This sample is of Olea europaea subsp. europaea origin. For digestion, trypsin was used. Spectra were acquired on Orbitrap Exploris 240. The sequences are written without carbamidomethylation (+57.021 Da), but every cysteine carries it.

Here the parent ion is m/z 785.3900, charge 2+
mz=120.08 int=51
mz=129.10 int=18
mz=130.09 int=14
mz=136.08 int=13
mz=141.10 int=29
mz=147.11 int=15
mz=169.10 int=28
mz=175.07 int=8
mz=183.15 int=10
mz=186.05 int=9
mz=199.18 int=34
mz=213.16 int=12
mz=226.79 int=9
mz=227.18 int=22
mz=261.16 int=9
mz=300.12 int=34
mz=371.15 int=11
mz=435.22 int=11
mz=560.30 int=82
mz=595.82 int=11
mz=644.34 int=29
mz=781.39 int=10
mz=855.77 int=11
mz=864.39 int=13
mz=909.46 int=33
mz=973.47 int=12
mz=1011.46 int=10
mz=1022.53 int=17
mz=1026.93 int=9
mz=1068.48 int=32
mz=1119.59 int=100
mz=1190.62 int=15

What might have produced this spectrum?
LLFQGFNWESSNK (confidence 99%)

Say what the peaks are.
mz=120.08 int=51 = imm F
mz=129.10 int=18 = y1-H2O
mz=130.09 int=14 = y1-NH3
mz=136.08 int=13 = n/a
mz=141.10 int=29 = n/a
mz=147.11 int=15 = y1
mz=169.10 int=28 = n/a
mz=175.07 int=8 = n/a
mz=183.15 int=10 = n/a
mz=186.05 int=9 = n/a
mz=199.18 int=34 = a2
mz=213.16 int=12 = n/a
mz=226.79 int=9 = n/a
mz=227.18 int=22 = b2
mz=261.16 int=9 = y2
mz=300.12 int=34 = n/a
mz=371.15 int=11 = n/a
mz=435.22 int=11 = y4
mz=560.30 int=82 = n/a
mz=595.82 int=11 = n/a
mz=644.34 int=29 = n/a
mz=781.39 int=10 = n/a
mz=855.77 int=11 = n/a
mz=864.39 int=13 = y7
mz=909.46 int=33 = n/a
mz=973.47 int=12 = n/a
mz=1011.46 int=10 = y8
mz=1022.53 int=17 = n/a
mz=1026.93 int=9 = n/a
mz=1068.48 int=32 = y9
mz=1119.59 int=100 = n/a
mz=1190.62 int=15 = n/a

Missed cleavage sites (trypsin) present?
There are none.

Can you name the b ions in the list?
b2.

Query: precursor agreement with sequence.
The m/z should be 785.3884 in theory, so the error is +2.0 ppm.